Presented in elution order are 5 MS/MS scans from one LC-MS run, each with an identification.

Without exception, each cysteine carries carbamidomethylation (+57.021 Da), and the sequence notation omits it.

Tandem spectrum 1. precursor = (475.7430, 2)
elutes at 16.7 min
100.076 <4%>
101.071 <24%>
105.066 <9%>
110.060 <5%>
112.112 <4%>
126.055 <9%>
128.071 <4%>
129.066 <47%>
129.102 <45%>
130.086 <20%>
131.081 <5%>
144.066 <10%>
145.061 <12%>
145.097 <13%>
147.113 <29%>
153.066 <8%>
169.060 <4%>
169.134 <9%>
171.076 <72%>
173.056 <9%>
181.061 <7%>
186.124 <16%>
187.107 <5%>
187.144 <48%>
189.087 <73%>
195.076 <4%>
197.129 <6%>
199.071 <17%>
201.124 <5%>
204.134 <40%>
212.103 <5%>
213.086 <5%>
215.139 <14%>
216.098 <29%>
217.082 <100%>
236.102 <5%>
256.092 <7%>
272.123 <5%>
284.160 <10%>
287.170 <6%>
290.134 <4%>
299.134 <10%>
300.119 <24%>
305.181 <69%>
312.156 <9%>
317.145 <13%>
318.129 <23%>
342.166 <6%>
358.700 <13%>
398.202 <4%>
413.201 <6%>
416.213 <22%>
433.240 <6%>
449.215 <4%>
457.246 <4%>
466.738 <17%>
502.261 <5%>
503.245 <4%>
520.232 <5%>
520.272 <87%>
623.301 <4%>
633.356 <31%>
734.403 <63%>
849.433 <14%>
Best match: TDTISQTGK
Conf.: 99%
Precursor error: -0.2 ppm
Protein: Major sperm protein (Bm1204, A0A4E9FRS2)
Organism: Brugia malayi
Assigned peaks:
100.076 <4%> <unknown>
101.071 <24%> <Q immonium>
105.066 <9%> <unknown>
110.060 <5%> <unknown>
112.112 <4%> <unknown>
126.055 <9%> <unknown>
128.071 <4%> <unknown>
129.066 <47%> <unknown>
129.102 <45%> <y1-H2O>
130.086 <20%> <y1-NH3>
131.081 <5%> <unknown>
144.066 <10%> <unknown>
145.061 <12%> <unknown>
145.097 <13%> <unknown>
147.113 <29%> <y1>
153.066 <8%> <unknown>
169.060 <4%> <unknown>
169.134 <9%> <unknown>
171.076 <72%> <unknown>
173.056 <9%> <unknown>
181.061 <7%> <unknown>
186.124 <16%> <y2-H2O>
187.107 <5%> <y2-NH3>
187.144 <48%> <int(TI-CO)>
189.087 <73%> <a2>
195.076 <4%> <unknown>
197.129 <6%> <int(TI-H2O)>
199.071 <17%> <b2-H2O>
201.124 <5%> <int(IS)>
204.134 <40%> <y2>
212.103 <5%> <unknown>
213.086 <5%> <unknown>
215.139 <14%> <int(TI)>
216.098 <29%> <int(SQ)>
217.082 <100%> <b2>
236.102 <5%> <unknown>
256.092 <7%> <unknown>
272.123 <5%> <unknown>
284.160 <10%> <unknown>
287.170 <6%> <y3-H2O>
290.134 <4%> <a3>
299.134 <10%> <int(SQT-H2O)>
300.119 <24%> <b3-H2O>
305.181 <69%> <y3>
312.156 <9%> <unknown>
317.145 <13%> <int(SQT)>
318.129 <23%> <b3>
342.166 <6%> <unknown>
358.700 <13%> <y7-H2O 2+>
398.202 <4%> <unknown>
413.201 <6%> <b4-H2O>
416.213 <22%> <y4-NH3>
433.240 <6%> <y4>
449.215 <4%> <unknown>
457.246 <4%> <unknown>
466.738 <17%> <prec-H2O 2+>
502.261 <5%> <y5-H2O>
503.245 <4%> <y5-NH3>
520.232 <5%> <unknown>
520.272 <87%> <y5>
623.301 <4%> <unknown>
633.356 <31%> <y6>
734.403 <63%> <y7>
849.433 <14%> <y8>

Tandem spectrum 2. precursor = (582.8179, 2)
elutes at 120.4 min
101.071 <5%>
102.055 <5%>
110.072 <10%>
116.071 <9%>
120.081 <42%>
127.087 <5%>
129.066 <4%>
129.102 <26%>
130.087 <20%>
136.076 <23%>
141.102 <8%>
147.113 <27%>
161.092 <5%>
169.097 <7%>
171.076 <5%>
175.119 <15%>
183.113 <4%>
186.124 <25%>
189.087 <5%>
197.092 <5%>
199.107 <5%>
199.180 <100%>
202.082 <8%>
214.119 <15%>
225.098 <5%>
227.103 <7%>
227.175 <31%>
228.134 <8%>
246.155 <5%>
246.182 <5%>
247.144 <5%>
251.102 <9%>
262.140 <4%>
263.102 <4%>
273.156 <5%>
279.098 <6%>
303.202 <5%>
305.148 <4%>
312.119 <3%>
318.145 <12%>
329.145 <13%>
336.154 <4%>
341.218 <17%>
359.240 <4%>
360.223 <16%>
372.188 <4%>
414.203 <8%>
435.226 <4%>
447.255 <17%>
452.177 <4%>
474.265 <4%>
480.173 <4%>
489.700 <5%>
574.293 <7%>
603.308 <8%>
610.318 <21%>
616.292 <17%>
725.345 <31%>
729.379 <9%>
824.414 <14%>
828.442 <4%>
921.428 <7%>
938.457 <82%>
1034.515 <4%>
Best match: LINVDYSGGVK
Conf.: 99%
Precursor error: +2.2 ppm
Protein: Bm3952, isoform b (Bm1_41005, A0A0H5SCA5)
Organism: Brugia malayi
Assigned peaks:
101.071 <5%> <unknown>
102.055 <5%> <unknown>
110.072 <10%> <unknown>
116.071 <9%> <unknown>
120.081 <42%> <unknown>
127.087 <5%> <unknown>
129.066 <4%> <unknown>
129.102 <26%> <y1-H2O>
130.087 <20%> <y1-NH3>
136.076 <23%> <Y immonium>
141.102 <8%> <unknown>
147.113 <27%> <y1>
161.092 <5%> <unknown>
169.097 <7%> <unknown>
171.076 <5%> <unknown>
175.119 <15%> <unknown>
183.113 <4%> <unknown>
186.124 <25%> <int(NV-CO)>
189.087 <5%> <unknown>
197.092 <5%> <unknown>
199.107 <5%> <unknown>
199.180 <100%> <a2>
202.082 <8%> <int(SGG)>
214.119 <15%> <int(NV)>
225.098 <5%> <unknown>
227.103 <7%> <unknown>
227.175 <31%> <b2>
228.134 <8%> <int(IN)>
246.155 <5%> <unknown>
246.182 <5%> <y2>
247.144 <5%> <unknown>
251.102 <9%> <int(YS)>
262.140 <4%> <unknown>
263.102 <4%> <unknown>
273.156 <5%> <unknown>
279.098 <6%> <int(DY)>
303.202 <5%> <y3>
305.148 <4%> <unknown>
312.119 <3%> <unknown>
318.145 <12%> <unknown>
329.145 <13%> <int(NVD)>
336.154 <4%> <unknown>
341.218 <17%> <b3>
359.240 <4%> <unknown>
360.223 <16%> <y4>
372.188 <4%> <unknown>
414.203 <8%> <unknown>
435.226 <4%> <unknown>
447.255 <17%> <y5>
452.177 <4%> <unknown>
474.265 <4%> <unknown>
480.173 <4%> <unknown>
489.700 <5%> <unknown>
574.293 <7%> <unknown>
603.308 <8%> <unknown>
610.318 <21%> <y6>
616.292 <17%> <unknown>
725.345 <31%> <y7>
729.379 <9%> <unknown>
824.414 <14%> <y8>
828.442 <4%> <unknown>
921.428 <7%> <y9-NH3>
938.457 <82%> <y9>
1034.515 <4%> <y10-NH3>

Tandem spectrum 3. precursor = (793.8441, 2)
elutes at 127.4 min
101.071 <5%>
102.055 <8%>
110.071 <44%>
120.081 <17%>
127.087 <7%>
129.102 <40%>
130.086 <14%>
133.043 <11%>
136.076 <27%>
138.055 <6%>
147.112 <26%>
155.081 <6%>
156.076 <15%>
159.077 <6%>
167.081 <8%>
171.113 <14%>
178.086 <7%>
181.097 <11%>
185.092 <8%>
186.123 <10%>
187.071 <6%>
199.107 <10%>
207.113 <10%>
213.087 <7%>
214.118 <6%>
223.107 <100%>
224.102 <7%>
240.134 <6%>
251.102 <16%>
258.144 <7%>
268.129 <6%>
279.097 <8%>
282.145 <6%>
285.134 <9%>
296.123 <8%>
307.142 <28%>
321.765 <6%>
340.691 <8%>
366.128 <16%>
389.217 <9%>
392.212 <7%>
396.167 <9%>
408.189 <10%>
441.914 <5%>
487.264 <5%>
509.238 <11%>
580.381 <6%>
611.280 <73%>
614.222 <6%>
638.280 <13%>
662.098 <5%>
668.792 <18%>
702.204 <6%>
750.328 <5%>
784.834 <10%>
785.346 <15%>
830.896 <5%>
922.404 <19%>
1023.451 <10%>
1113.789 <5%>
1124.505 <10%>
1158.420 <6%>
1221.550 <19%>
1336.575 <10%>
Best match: SYDPTTHFETTCK
Conf.: 99%
Precursor error: +1.1 ppm
Protein: Rab GDP dissociation inhibitor (bma-gdi-1, A0A0H5S9N2)
Organism: Brugia malayi
Assigned peaks:
101.071 <5%> <unknown>
102.055 <8%> <E immonium>
110.071 <44%> <H immonium>
120.081 <17%> <F immonium>
127.087 <7%> <unknown>
129.102 <40%> <y1-H2O>
130.086 <14%> <y1-NH3>
133.043 <11%> <C(cam) immonium>
136.076 <27%> <Y immonium>
138.055 <6%> <unknown>
147.112 <26%> <y1>
155.081 <6%> <unknown>
156.076 <15%> <unknown>
159.077 <6%> <unknown>
167.081 <8%> <unknown>
171.113 <14%> <int(PT-CO)>
178.086 <7%> <unknown>
181.097 <11%> <int(PT-H2O)>
185.092 <8%> <int(DP-CO)>
186.123 <10%> <unknown>
187.071 <6%> <unknown>
199.107 <10%> <int(PT)>
207.113 <10%> <unknown>
213.087 <7%> <int(DP)>
214.118 <6%> <unknown>
223.107 <100%> <a2>
224.102 <7%> <unknown>
240.134 <6%> <unknown>
251.102 <16%> <b2>
258.144 <7%> <unknown>
268.129 <6%> <unknown>
279.097 <8%> <int(YD)>
282.145 <6%> <unknown>
285.134 <9%> <int(HF)>
296.123 <8%> <unknown>
307.142 <28%> <y2>
321.765 <6%> <unknown>
340.691 <8%> <unknown>
366.128 <16%> <b3>
389.217 <9%> <unknown>
392.212 <7%> <unknown>
396.167 <9%> <unknown>
408.189 <10%> <y3>
441.914 <5%> <unknown>
487.264 <5%> <unknown>
509.238 <11%> <y4>
580.381 <6%> <unknown>
611.280 <73%> <y10 2+>
614.222 <6%> <unknown>
638.280 <13%> <y5>
662.098 <5%> <unknown>
668.792 <18%> <y11 2+>
702.204 <6%> <unknown>
750.328 <5%> <y12 2+>
784.834 <10%> <prec-H2O 2+>
785.346 <15%> <y6>
830.896 <5%> <unknown>
922.404 <19%> <y7>
1023.451 <10%> <y8>
1113.789 <5%> <unknown>
1124.505 <10%> <y9>
1158.420 <6%> <unknown>
1221.550 <19%> <y10>
1336.575 <10%> <y11>

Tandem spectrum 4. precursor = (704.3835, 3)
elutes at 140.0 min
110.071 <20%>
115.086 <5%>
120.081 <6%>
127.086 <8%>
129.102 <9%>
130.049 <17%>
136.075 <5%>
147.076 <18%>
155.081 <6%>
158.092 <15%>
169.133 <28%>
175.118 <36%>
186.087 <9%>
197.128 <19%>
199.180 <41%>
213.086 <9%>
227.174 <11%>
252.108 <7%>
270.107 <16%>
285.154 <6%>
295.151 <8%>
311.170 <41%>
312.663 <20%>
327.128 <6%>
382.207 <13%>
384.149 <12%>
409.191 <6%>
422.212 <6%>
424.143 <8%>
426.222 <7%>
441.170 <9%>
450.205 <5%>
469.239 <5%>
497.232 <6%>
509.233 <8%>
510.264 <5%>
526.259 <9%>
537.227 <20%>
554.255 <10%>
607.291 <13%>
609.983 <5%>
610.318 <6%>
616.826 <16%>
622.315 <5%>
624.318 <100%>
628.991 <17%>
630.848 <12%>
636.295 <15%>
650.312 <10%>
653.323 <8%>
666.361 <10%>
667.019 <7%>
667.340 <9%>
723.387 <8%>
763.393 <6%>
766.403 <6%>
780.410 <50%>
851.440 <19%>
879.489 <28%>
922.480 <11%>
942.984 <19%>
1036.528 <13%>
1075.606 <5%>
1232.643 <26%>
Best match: IIGPDGNIVPVNAAGVPTNHR
Conf.: 99%
Precursor error: +0.2 ppm
Protein: Uncharacterized protein (Bma-dig-1, A0A4E9F4E4)
Organism: Brugia malayi
Assigned peaks:
110.071 <20%> <H immonium>
115.086 <5%> <unknown>
120.081 <6%> <unknown>
127.086 <8%> <int(GP-CO)>
129.102 <9%> <unknown>
130.049 <17%> <unknown>
136.075 <5%> <unknown>
147.076 <18%> <unknown>
155.081 <6%> <int(GP)>
158.092 <15%> <y1-NH3>
169.133 <28%> <int(VP-CO)>
175.118 <36%> <y1>
186.087 <9%> <int(NA)>
197.128 <19%> <int(VP)>
199.180 <41%> <a2>
213.086 <9%> <int(PD)>
227.174 <11%> <b2>
252.108 <7%> <int(NH)>
270.107 <16%> <int(GPD)>
285.154 <6%> <int(GNI)>
295.151 <8%> <y2-NH3>
311.170 <41%> <int(PVN)>
312.663 <20%> <y5 2+>
327.128 <6%> <int(GPDG)>
382.207 <13%> <int(PVNA)>
384.149 <12%> <int(PDGN)>
409.191 <6%> <y3-NH3>
422.212 <6%> <unknown>
424.143 <8%> <unknown>
426.222 <7%> <y3>
441.170 <9%> <unknown>
450.205 <5%> <int(PTNH)>
469.239 <5%> <unknown>
497.232 <6%> <int(PDGNI)>
509.233 <8%> <unknown>
510.264 <5%> <int(PVNAAG)>
526.259 <9%> <unknown>
537.227 <20%> <unknown>
554.255 <10%> <unknown>
607.291 <13%> <y5-NH3>
609.983 <5%> <y18 3+>
610.318 <6%> <y18 3+ 13C>
616.826 <16%> <y12 2+>
622.315 <5%> <unknown>
624.318 <100%> <y5>
628.991 <17%> <y19 3+>
630.848 <12%> <unknown>
636.295 <15%> <unknown>
650.312 <10%> <b7-NH3>
653.323 <8%> <unknown>
666.361 <10%> <y13 2+>
667.019 <7%> <unknown>
667.340 <9%> <b7>
723.387 <8%> <y6>
763.393 <6%> <b8-NH3>
766.403 <6%> <unknown>
780.410 <50%> <unknown>
851.440 <19%> <y8>
879.489 <28%> <b9>
922.480 <11%> <y9>
942.984 <19%> <y19 2+>
1036.528 <13%> <y10>
1075.606 <5%> <b11>
1232.643 <26%> <y12>

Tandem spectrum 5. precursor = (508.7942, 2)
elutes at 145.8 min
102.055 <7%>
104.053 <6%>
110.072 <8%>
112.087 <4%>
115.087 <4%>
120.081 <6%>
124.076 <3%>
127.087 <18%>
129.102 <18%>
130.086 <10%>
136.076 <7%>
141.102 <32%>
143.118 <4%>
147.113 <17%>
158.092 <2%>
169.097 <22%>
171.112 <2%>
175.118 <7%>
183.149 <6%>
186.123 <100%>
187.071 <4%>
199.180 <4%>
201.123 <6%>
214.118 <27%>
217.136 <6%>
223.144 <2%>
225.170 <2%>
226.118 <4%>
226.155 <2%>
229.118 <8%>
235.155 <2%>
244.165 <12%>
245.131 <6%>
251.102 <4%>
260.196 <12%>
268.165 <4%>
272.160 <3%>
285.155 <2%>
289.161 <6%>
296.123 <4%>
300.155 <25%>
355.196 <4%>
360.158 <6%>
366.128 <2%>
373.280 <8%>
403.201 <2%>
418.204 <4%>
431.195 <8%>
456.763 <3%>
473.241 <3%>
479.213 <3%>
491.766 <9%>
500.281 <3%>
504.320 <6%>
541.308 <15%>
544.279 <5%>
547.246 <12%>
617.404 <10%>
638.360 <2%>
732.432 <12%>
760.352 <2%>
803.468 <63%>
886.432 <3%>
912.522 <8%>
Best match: NVADLMILK
Conf.: 99%
Precursor error: +0.2 ppm
Protein: Bm667, isoform a (Bm667, A0A0K0JP68)
Organism: Brugia malayi
Assigned peaks:
102.055 <7%> <unknown>
104.053 <6%> <M immonium>
110.072 <8%> <unknown>
112.087 <4%> <unknown>
115.087 <4%> <unknown>
120.081 <6%> <unknown>
124.076 <3%> <unknown>
127.087 <18%> <unknown>
129.102 <18%> <y1-H2O>
130.086 <10%> <y1-NH3>
136.076 <7%> <unknown>
141.102 <32%> <unknown>
143.118 <4%> <int(VA-CO)>
147.113 <17%> <y1>
158.092 <2%> <unknown>
169.097 <22%> <unknown>
171.112 <2%> <int(VA)>
175.118 <7%> <unknown>
183.149 <6%> <unknown>
186.123 <100%> <a2>
187.071 <4%> <int(AD)>
199.180 <4%> <unknown>
201.123 <6%> <int(DL-CO)>
214.118 <27%> <b2>
217.136 <6%> <int(LM-CO)>
223.144 <2%> <unknown>
225.170 <2%> <unknown>
226.118 <4%> <unknown>
226.155 <2%> <unknown>
229.118 <8%> <int(DL)>
235.155 <2%> <unknown>
244.165 <12%> <unknown>
245.131 <6%> <int(LM)>
251.102 <4%> <unknown>
260.196 <12%> <y2>
268.165 <4%> <unknown>
272.160 <3%> <unknown>
285.155 <2%> <b3>
289.161 <6%> <unknown>
296.123 <4%> <unknown>
300.155 <25%> <int(ADL)>
355.196 <4%> <unknown>
360.158 <6%> <int(DLM)>
366.128 <2%> <unknown>
373.280 <8%> <y3>
403.201 <2%> <unknown>
418.204 <4%> <unknown>
431.195 <8%> <int(ADLM)>
456.763 <3%> <unknown>
473.241 <3%> <int(DLMI)>
479.213 <3%> <unknown>
491.766 <9%> <unknown>
500.281 <3%> <prec-NH3 2+>
504.320 <6%> <y4>
541.308 <15%> <unknown>
544.279 <5%> <unknown>
547.246 <12%> <unknown>
617.404 <10%> <y5>
638.360 <2%> <unknown>
732.432 <12%> <y6>
760.352 <2%> <unknown>
803.468 <63%> <y7>
886.432 <3%> <unknown>
912.522 <8%> <unknown>

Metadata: Organism(s): Brugia malayi. The sample: material: whole worms; time: adult male; treatment: PNGase F deglycosylation in 18O water; extract: total tryptic peptides (no enrichment). Proteins were cut into peptides with trypsin. The data come from Q Exactive.